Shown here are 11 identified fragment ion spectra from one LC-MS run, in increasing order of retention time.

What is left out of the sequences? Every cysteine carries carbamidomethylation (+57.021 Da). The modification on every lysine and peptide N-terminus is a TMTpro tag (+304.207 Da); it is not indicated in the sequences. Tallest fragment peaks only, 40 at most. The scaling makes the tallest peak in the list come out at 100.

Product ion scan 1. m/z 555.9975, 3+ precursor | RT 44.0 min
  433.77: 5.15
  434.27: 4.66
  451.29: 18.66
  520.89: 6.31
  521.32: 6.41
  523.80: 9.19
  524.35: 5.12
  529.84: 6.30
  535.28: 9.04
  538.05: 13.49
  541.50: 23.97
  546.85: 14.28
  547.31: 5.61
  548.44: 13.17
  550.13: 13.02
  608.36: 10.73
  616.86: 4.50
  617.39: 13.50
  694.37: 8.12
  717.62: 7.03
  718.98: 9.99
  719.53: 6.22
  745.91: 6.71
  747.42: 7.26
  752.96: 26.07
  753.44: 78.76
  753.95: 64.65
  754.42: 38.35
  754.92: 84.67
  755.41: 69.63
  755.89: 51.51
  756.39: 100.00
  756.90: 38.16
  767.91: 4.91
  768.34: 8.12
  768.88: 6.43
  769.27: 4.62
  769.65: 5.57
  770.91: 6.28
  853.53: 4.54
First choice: ERPITAGGEK
Probability correct: 0.90
Fragment matches:
  433.77: 5.15 <y6(2+)>
  434.27: 4.66 <?>
  451.29: 18.66 <y1 or b5(2+)>
  520.89: 6.31 <?>
  521.32: 6.41 <?>
  523.80: 9.19 <?>
  524.35: 5.12 <?>
  529.84: 6.30 <?>
  535.28: 9.04 <?>
  538.05: 13.49 <?>
  541.50: 23.97 <?>
  546.85: 14.28 <?>
  547.31: 5.61 <?>
  548.44: 13.17 <?>
  550.13: 13.02 <prec-H2O(3+)>
  608.36: 10.73 <?>
  616.86: 4.50 <y9(2+)>
  617.39: 13.50 <?>
  694.37: 8.12 <y4>
  717.62: 7.03 <?>
  718.98: 9.99 <?>
  719.53: 6.22 <?>
  745.91: 6.71 <?>
  747.42: 7.26 <?>
  752.96: 26.07 <?>
  753.44: 78.76 <?>
  753.95: 64.65 <?>
  754.42: 38.35 <?>
  754.92: 84.67 <?>
  755.41: 69.63 <?>
  755.89: 51.51 <?>
  756.39: 100.00 <?>
  756.90: 38.16 <?>
  767.91: 4.91 <?>
  768.34: 8.12 <?>
  768.88: 6.43 <?>
  769.27: 4.62 <?>
  769.65: 5.57 <?>
  770.91: 6.28 <?>
  853.53: 4.54 <?>

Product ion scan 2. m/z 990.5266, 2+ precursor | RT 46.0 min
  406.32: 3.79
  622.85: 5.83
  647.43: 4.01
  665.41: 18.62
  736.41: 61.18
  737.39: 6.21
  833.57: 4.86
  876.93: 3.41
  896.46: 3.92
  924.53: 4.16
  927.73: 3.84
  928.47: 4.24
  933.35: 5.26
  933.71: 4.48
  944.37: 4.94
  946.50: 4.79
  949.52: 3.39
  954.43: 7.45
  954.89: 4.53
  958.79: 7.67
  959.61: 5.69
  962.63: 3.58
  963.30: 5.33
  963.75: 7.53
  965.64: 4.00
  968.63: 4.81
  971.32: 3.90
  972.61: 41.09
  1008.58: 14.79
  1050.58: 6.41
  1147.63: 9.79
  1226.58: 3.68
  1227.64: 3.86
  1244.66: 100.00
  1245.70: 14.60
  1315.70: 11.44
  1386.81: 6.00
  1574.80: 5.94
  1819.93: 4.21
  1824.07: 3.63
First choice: TSTAAPPGPPGGPTASPGR
Probability correct: 0.90
Fragment matches:
  406.32: 3.79 <b1>
  622.85: 5.83 <y14(2+)>
  647.43: 4.01 <b4-H2O>
  665.41: 18.62 <b4>
  736.41: 61.18 <b5>
  737.39: 6.21 <b5 iso1>
  833.57: 4.86 <b6>
  876.93: 3.41 <?>
  896.46: 3.92 <y10>
  924.53: 4.16 <?>
  927.73: 3.84 <?>
  928.47: 4.24 <?>
  933.35: 5.26 <?>
  933.71: 4.48 <?>
  944.37: 4.94 <?>
  946.50: 4.79 <?>
  949.52: 3.39 <?>
  954.43: 7.45 <?>
  954.89: 4.53 <?>
  958.79: 7.67 <?>
  959.61: 5.69 <?>
  962.63: 3.58 <?>
  963.30: 5.33 <?>
  963.75: 7.53 <?>
  965.64: 4.00 <?>
  968.63: 4.81 <?>
  971.32: 3.90 <?>
  972.61: 41.09 <?>
  1008.58: 14.79 <?>
  1050.58: 6.41 <y12>
  1147.63: 9.79 <y13>
  1226.58: 3.68 <y14-H2O>
  1227.64: 3.86 <y14-NH3>
  1244.66: 100.00 <y14>
  1245.70: 14.60 <y14 iso1>
  1315.70: 11.44 <y15>
  1386.81: 6.00 <y16>
  1574.80: 5.94 <y18>
  1819.93: 4.21 <?>
  1824.07: 3.63 <?>

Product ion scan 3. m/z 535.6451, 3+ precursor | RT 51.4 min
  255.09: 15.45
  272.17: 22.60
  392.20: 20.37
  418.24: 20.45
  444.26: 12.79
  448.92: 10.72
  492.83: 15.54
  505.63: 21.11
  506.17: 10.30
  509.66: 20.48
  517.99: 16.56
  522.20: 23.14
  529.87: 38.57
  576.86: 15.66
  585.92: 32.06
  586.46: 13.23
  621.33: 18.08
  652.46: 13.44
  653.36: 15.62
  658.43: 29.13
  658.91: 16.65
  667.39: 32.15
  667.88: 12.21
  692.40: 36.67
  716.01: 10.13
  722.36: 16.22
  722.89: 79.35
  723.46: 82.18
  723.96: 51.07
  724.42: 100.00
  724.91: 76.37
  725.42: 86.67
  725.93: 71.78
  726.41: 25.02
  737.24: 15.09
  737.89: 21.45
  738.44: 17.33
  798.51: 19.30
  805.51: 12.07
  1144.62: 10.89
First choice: RPNQLAVSYPR
Probability correct: 0.99
Fragment matches:
  255.09: 15.45 <y2-NH3>
  272.17: 22.60 <y2>
  392.20: 20.37 <?>
  418.24: 20.45 <y3-NH3>
  444.26: 12.79 <?>
  448.92: 10.72 <?>
  492.83: 15.54 <b6(2+)>
  505.63: 21.11 <?>
  506.17: 10.30 <?>
  509.66: 20.48 <?>
  517.99: 16.56 <?>
  522.20: 23.14 <y4>
  529.87: 38.57 <prec-H2O(3+)>
  576.86: 15.66 <b8-H2O(2+)>
  585.92: 32.06 <b8(2+)>
  586.46: 13.23 <?>
  621.33: 18.08 <y5>
  652.46: 13.44 <?>
  653.36: 15.62 <?>
  658.43: 29.13 <b9-H2O(2+)>
  658.91: 16.65 <?>
  667.39: 32.15 <b9(2+)>
  667.88: 12.21 <?>
  692.40: 36.67 <y6>
  716.01: 10.13 <b10(2+)>
  722.36: 16.22 <?>
  722.89: 79.35 <?>
  723.46: 82.18 <?>
  723.96: 51.07 <?>
  724.42: 100.00 <?>
  724.91: 76.37 <?>
  725.42: 86.67 <?>
  725.93: 71.78 <?>
  726.41: 25.02 <?>
  737.24: 15.09 <?>
  737.89: 21.45 <?>
  738.44: 17.33 <?>
  798.51: 19.30 <?>
  805.51: 12.07 <y7>
  1144.62: 10.89 <y10>

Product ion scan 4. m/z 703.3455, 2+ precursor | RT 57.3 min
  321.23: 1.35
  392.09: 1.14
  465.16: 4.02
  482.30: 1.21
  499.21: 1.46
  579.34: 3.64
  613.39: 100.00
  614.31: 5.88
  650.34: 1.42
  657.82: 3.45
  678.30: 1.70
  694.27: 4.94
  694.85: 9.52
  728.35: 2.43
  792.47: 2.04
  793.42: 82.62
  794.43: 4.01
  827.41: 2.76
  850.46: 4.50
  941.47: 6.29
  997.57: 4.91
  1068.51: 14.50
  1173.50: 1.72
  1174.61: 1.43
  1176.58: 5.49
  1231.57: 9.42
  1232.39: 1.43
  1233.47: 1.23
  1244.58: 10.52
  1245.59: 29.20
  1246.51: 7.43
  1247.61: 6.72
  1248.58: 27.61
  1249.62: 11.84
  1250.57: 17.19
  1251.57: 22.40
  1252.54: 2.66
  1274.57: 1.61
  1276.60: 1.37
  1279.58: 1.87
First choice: CNVDGFAYR
Probability correct: 0.99
Fragment matches:
  321.23: 1.35 <?>
  392.09: 1.14 <?>
  465.16: 4.02 <b1>
  482.30: 1.21 <?>
  499.21: 1.46 <?>
  579.34: 3.64 <b2>
  613.39: 100.00 <y5>
  614.31: 5.88 <y5 iso1>
  650.34: 1.42 <?>
  657.82: 3.45 <?>
  678.30: 1.70 <?>
  694.27: 4.94 <?>
  694.85: 9.52 <?>
  728.35: 2.43 <y6>
  792.47: 2.04 <?>
  793.42: 82.62 <b4>
  794.43: 4.01 <b4 iso1>
  827.41: 2.76 <y7>
  850.46: 4.50 <b5>
  941.47: 6.29 <y8>
  997.57: 4.91 <b6>
  1068.51: 14.50 <b7>
  1173.50: 1.72 <?>
  1174.61: 1.43 <?>
  1176.58: 5.49 <?>
  1231.57: 9.42 <b8>
  1232.39: 1.43 <b8 iso1>
  1233.47: 1.23 <?>
  1244.58: 10.52 <?>
  1245.59: 29.20 <?>
  1246.51: 7.43 <?>
  1247.61: 6.72 <?>
  1248.58: 27.61 <?>
  1249.62: 11.84 <?>
  1250.57: 17.19 <?>
  1251.57: 22.40 <?>
  1252.54: 2.66 <?>
  1274.57: 1.61 <?>
  1276.60: 1.37 <?>
  1279.58: 1.87 <?>

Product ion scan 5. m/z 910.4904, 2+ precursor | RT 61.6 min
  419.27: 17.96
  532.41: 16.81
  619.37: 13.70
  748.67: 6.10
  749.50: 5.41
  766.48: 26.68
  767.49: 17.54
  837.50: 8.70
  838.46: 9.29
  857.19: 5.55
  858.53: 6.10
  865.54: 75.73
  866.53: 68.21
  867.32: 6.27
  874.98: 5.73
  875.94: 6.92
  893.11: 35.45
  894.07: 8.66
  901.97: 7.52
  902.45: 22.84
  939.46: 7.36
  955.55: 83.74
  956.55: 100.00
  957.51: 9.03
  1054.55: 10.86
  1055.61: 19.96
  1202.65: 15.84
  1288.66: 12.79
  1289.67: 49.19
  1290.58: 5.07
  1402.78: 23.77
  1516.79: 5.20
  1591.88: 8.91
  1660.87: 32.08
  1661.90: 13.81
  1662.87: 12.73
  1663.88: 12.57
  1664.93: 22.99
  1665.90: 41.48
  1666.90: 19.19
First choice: NISFVPANGQQGQR
Probability correct: 0.90
Fragment matches:
  419.27: 17.96 <b1>
  532.41: 16.81 <b2>
  619.37: 13.70 <b3>
  748.67: 6.10 <?>
  749.50: 5.41 <?>
  766.48: 26.68 <b4>
  767.49: 17.54 <?>
  837.50: 8.70 <a5>
  838.46: 9.29 <?>
  857.19: 5.55 <?>
  858.53: 6.10 <y8>
  865.54: 75.73 <b5>
  866.53: 68.21 <?>
  867.32: 6.27 <?>
  874.98: 5.73 <?>
  875.94: 6.92 <?>
  893.11: 35.45 <?>
  894.07: 8.66 <?>
  901.97: 7.52 <?>
  902.45: 22.84 <?>
  939.46: 7.36 <?>
  955.55: 83.74 <y9>
  956.55: 100.00 <?>
  957.51: 9.03 <?>
  1054.55: 10.86 <y10>
  1055.61: 19.96 <?>
  1202.65: 15.84 <?>
  1288.66: 12.79 <y12>
  1289.67: 49.19 <?>
  1290.58: 5.07 <?>
  1402.78: 23.77 <?>
  1516.79: 5.20 <?>
  1591.88: 8.91 <?>
  1660.87: 32.08 <?>
  1661.90: 13.81 <?>
  1662.87: 12.73 <?>
  1663.88: 12.57 <?>
  1664.93: 22.99 <?>
  1665.90: 41.48 <?>
  1666.90: 19.19 <?>

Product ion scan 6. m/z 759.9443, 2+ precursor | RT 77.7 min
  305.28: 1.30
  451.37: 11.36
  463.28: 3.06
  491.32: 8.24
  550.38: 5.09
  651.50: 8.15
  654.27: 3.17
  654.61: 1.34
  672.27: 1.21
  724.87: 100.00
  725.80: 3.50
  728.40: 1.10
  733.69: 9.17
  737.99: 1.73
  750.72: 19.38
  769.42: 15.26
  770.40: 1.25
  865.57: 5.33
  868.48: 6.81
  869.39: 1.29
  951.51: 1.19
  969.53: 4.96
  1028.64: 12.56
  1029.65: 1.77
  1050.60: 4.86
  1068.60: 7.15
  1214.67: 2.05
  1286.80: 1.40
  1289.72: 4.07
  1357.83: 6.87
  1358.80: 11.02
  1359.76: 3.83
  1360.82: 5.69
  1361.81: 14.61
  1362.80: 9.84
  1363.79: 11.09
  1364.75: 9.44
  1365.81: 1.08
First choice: WYDVTVK
Probability correct: 0.99
Fragment matches:
  305.28: 1.30 <?>
  451.37: 11.36 <y1>
  463.28: 3.06 <a1>
  491.32: 8.24 <b1>
  550.38: 5.09 <y2>
  651.50: 8.15 <y3>
  654.27: 3.17 <b2>
  654.61: 1.34 <?>
  672.27: 1.21 <?>
  724.87: 100.00 <?>
  725.80: 3.50 <?>
  728.40: 1.10 <?>
  733.69: 9.17 <?>
  737.99: 1.73 <?>
  750.72: 19.38 <?>
  769.42: 15.26 <b3>
  770.40: 1.25 <b3 iso1>
  865.57: 5.33 <y5>
  868.48: 6.81 <b4>
  869.39: 1.29 <b4 iso1>
  951.51: 1.19 <b5-H2O>
  969.53: 4.96 <b5>
  1028.64: 12.56 <y6>
  1029.65: 1.77 <y6 iso1>
  1050.60: 4.86 <b6-H2O>
  1068.60: 7.15 <b6>
  1214.67: 2.05 <?>
  1286.80: 1.40 <?>
  1289.72: 4.07 <?>
  1357.83: 6.87 <?>
  1358.80: 11.02 <?>
  1359.76: 3.83 <?>
  1360.82: 5.69 <?>
  1361.81: 14.61 <?>
  1362.80: 9.84 <?>
  1363.79: 11.09 <?>
  1364.75: 9.44 <?>
  1365.81: 1.08 <?>

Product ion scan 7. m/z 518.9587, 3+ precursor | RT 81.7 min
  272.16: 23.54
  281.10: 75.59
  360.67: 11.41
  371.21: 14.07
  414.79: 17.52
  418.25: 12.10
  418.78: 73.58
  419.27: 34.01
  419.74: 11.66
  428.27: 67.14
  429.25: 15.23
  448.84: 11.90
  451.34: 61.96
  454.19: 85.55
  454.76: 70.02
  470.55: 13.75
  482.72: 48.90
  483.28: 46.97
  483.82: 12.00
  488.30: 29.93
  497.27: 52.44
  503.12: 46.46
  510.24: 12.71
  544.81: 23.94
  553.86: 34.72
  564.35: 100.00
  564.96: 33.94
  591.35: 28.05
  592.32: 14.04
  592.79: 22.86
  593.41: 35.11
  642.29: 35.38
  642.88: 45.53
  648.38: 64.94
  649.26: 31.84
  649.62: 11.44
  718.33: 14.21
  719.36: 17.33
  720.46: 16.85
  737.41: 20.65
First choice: VFDAVAGYGVPR
Probability correct: 0.99
Fragment matches:
  272.16: 23.54 <y2>
  281.10: 75.59 <?>
  360.67: 11.41 <y7(2+)>
  371.21: 14.07 <y3>
  414.79: 17.52 <?>
  418.25: 12.10 <?>
  418.78: 73.58 <?>
  419.27: 34.01 <?>
  419.74: 11.66 <?>
  428.27: 67.14 <y4>
  429.25: 15.23 <y4 iso1>
  448.84: 11.90 <?>
  451.34: 61.96 <?>
  454.19: 85.55 <b6(2+)>
  454.76: 70.02 <?>
  470.55: 13.75 <?>
  482.72: 48.90 <b7(2+)>
  483.28: 46.97 <?>
  483.82: 12.00 <?>
  488.30: 29.93 <?>
  497.27: 52.44 <?>
  503.12: 46.46 <y10(2+)>
  510.24: 12.71 <?>
  544.81: 23.94 <?>
  553.86: 34.72 <?>
  564.35: 100.00 <b8(2+)>
  564.96: 33.94 <?>
  591.35: 28.05 <y5>
  592.32: 14.04 <y5 iso1>
  592.79: 22.86 <b9(2+)>
  593.41: 35.11 <?>
  642.29: 35.38 <b10(2+)>
  642.88: 45.53 <?>
  648.38: 64.94 <y6>
  649.26: 31.84 <y6 iso1>
  649.62: 11.44 <?>
  718.33: 14.21 <?>
  719.36: 17.33 <y7>
  720.46: 16.85 <?>
  737.41: 20.65 <b4>

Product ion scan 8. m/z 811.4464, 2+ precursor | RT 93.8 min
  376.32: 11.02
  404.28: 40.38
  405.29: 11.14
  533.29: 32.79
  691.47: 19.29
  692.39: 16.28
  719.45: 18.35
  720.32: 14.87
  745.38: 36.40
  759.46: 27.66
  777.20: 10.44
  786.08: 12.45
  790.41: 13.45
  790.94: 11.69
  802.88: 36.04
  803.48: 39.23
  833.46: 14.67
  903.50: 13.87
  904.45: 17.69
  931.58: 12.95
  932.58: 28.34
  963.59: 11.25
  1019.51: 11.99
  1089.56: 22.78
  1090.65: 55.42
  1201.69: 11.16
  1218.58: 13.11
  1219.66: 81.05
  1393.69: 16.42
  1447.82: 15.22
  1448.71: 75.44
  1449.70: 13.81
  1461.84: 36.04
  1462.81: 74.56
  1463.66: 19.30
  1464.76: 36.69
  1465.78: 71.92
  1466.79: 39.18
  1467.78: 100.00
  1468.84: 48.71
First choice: VEWLVSSLNDR
Probability correct: 0.99
Fragment matches:
  376.32: 11.02 <a1>
  404.28: 40.38 <b1 or y3>
  405.29: 11.14 <?>
  533.29: 32.79 <b2>
  691.47: 19.29 <a3 or y6>
  692.39: 16.28 <?>
  719.45: 18.35 <b3>
  720.32: 14.87 <?>
  745.38: 36.40 <?>
  759.46: 27.66 <?>
  777.20: 10.44 <?>
  786.08: 12.45 <?>
  790.41: 13.45 <y7>
  790.94: 11.69 <?>
  802.88: 36.04 <prec-H2O(2+)>
  803.48: 39.23 <?>
  833.46: 14.67 <?>
  903.50: 13.87 <y8>
  904.45: 17.69 <?>
  931.58: 12.95 <b5>
  932.58: 28.34 <?>
  963.59: 11.25 <?>
  1019.51: 11.99 <?>
  1089.56: 22.78 <y9>
  1090.65: 55.42 <?>
  1201.69: 11.16 <y10-NH3 or b8-NH3>
  1218.58: 13.11 <y10>
  1219.66: 81.05 <?>
  1393.69: 16.42 <?>
  1447.82: 15.22 <b10>
  1448.71: 75.44 <?>
  1449.70: 13.81 <?>
  1461.84: 36.04 <?>
  1462.81: 74.56 <?>
  1463.66: 19.30 <?>
  1464.76: 36.69 <?>
  1465.78: 71.92 <?>
  1466.79: 39.18 <?>
  1467.78: 100.00 <?>
  1468.84: 48.71 <?>

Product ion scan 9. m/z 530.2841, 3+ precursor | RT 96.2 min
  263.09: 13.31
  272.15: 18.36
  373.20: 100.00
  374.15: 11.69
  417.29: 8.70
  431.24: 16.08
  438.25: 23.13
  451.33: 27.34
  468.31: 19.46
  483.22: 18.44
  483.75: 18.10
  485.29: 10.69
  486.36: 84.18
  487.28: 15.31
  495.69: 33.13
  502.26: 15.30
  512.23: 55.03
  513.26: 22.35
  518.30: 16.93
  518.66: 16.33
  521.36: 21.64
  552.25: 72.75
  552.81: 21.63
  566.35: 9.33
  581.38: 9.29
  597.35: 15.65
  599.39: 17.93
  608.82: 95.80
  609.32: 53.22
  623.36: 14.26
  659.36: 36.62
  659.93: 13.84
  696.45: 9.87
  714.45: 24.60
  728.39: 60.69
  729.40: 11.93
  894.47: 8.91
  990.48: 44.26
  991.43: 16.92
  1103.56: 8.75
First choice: YEMFDLLTPR
Probability correct: 0.99
Fragment matches:
  263.09: 13.31 <?>
  272.15: 18.36 <y2>
  373.20: 100.00 <y3>
  374.15: 11.69 <y3 iso1>
  417.29: 8.70 <?>
  431.24: 16.08 <y7(2+)>
  438.25: 23.13 <b4(2+)>
  451.33: 27.34 <?>
  468.31: 19.46 <b1>
  483.22: 18.44 <?>
  483.75: 18.10 <?>
  485.29: 10.69 <?>
  486.36: 84.18 <y4>
  487.28: 15.31 <y4 iso1>
  495.69: 33.13 <b5(2+)>
  502.26: 15.30 <?>
  512.23: 55.03 <?>
  513.26: 22.35 <?>
  518.30: 16.93 <?>
  518.66: 16.33 <?>
  521.36: 21.64 <?>
  552.25: 72.75 <b6(2+)>
  552.81: 21.63 <?>
  566.35: 9.33 <?>
  581.38: 9.29 <y5-H2O>
  597.35: 15.65 <b2>
  599.39: 17.93 <y5>
  608.82: 95.80 <b7(2+)>
  609.32: 53.22 <?>
  623.36: 14.26 <?>
  659.36: 36.62 <b8(2+)>
  659.93: 13.84 <?>
  696.45: 9.87 <y6-H2O>
  714.45: 24.60 <y6>
  728.39: 60.69 <b3>
  729.40: 11.93 <b3 iso1>
  894.47: 8.91 <?>
  990.48: 44.26 <b5>
  991.43: 16.92 <b5 iso1>
  1103.56: 8.75 <b6>

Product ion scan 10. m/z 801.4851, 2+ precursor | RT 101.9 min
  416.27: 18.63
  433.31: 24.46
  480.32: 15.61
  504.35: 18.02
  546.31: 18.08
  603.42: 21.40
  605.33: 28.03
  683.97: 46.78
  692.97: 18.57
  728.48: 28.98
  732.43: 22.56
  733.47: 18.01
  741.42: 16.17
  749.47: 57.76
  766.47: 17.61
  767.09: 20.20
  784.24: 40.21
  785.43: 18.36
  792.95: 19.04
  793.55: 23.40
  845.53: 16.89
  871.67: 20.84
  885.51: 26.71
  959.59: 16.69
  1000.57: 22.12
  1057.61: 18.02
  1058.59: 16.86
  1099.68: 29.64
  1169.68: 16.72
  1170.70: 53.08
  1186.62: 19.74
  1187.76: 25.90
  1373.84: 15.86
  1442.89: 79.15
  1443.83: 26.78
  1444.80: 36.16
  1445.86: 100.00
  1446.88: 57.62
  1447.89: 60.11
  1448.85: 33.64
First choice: QAVELLVEAIGR
Probability correct: 0.90
Fragment matches:
  416.27: 18.63 <y4>
  433.31: 24.46 <b1>
  480.32: 15.61 <?>
  504.35: 18.02 <b2>
  546.31: 18.08 <?>
  603.42: 21.40 <b3>
  605.33: 28.03 <?>
  683.97: 46.78 <?>
  692.97: 18.57 <?>
  728.48: 28.98 <?>
  732.43: 22.56 <b4>
  733.47: 18.01 <?>
  741.42: 16.17 <?>
  749.47: 57.76 <?>
  766.47: 17.61 <?>
  767.09: 20.20 <?>
  784.24: 40.21 <?>
  785.43: 18.36 <?>
  792.95: 19.04 <?>
  793.55: 23.40 <?>
  845.53: 16.89 <b5>
  871.67: 20.84 <?>
  885.51: 26.71 <?>
  959.59: 16.69 <?>
  1000.57: 22.12 <?>
  1057.61: 18.02 <b7>
  1058.59: 16.86 <?>
  1099.68: 29.64 <?>
  1169.68: 16.72 <y11>
  1170.70: 53.08 <?>
  1186.62: 19.74 <b8>
  1187.76: 25.90 <?>
  1373.84: 15.86 <?>
  1442.89: 79.15 <?>
  1443.83: 26.78 <?>
  1444.80: 36.16 <?>
  1445.86: 100.00 <?>
  1446.88: 57.62 <?>
  1447.89: 60.11 <?>
  1448.85: 33.64 <?>

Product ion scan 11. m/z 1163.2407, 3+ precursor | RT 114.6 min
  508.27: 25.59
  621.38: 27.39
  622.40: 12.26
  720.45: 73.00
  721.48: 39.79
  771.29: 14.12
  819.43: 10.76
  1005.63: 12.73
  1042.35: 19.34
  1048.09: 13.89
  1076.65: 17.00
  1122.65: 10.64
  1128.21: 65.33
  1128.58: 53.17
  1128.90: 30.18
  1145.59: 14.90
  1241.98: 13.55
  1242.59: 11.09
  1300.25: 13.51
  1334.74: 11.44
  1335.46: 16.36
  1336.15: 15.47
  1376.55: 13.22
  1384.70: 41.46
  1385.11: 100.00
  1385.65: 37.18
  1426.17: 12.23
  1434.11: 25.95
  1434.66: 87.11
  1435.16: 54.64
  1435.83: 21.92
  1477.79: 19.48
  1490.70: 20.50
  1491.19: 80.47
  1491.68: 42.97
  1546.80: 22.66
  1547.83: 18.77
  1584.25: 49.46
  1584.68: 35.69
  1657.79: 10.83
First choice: EAIEQATGTELVDEEYDDVADAVVLWFR
Probability correct: 0.90
Fragment matches:
  508.27: 25.59 <y3>
  621.38: 27.39 <y4>
  622.40: 12.26 <y4 iso1>
  720.45: 73.00 <y5>
  721.48: 39.79 <y5 iso1>
  771.29: 14.12 <?>
  819.43: 10.76 <y6>
  1005.63: 12.73 <y8>
  1042.35: 19.34 <b16(2+)>
  1048.09: 13.89 <?>
  1076.65: 17.00 <y9>
  1122.65: 10.64 <?>
  1128.21: 65.33 <?>
  1128.58: 53.17 <?>
  1128.90: 30.18 <?>
  1145.59: 14.90 <?>
  1241.98: 13.55 <b20(2+)>
  1242.59: 11.09 <?>
  1300.25: 13.51 <?>
  1334.74: 11.44 <b10>
  1335.46: 16.36 <b22(2+)>
  1336.15: 15.47 <?>
  1376.55: 13.22 <?>
  1384.70: 41.46 <?>
  1385.11: 100.00 <b23(2+)>
  1385.65: 37.18 <?>
  1426.17: 12.23 <?>
  1434.11: 25.95 <?>
  1434.66: 87.11 <b24(2+)>
  1435.16: 54.64 <?>
  1435.83: 21.92 <?>
  1477.79: 19.48 <?>
  1490.70: 20.50 <?>
  1491.19: 80.47 <b25(2+)>
  1491.68: 42.97 <?>
  1546.80: 22.66 <b12>
  1547.83: 18.77 <b12 iso1>
  1584.25: 49.46 <b26(2+)>
  1584.68: 35.69 <?>
  1657.79: 10.83 <b27(2+)>

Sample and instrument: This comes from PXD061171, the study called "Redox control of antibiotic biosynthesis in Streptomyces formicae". Biological source: Streptomyces formicae. Recorded for this sample: material: whole-cell biomass; medium: SFM agar; time: 5 days growth. Proteolysis: trypsin. The peptide ions were fragmented by CID; the mass spectrometer was Orbitrap Eclipse. Fragment masses are of low resolution, good to about 0.5 m/z.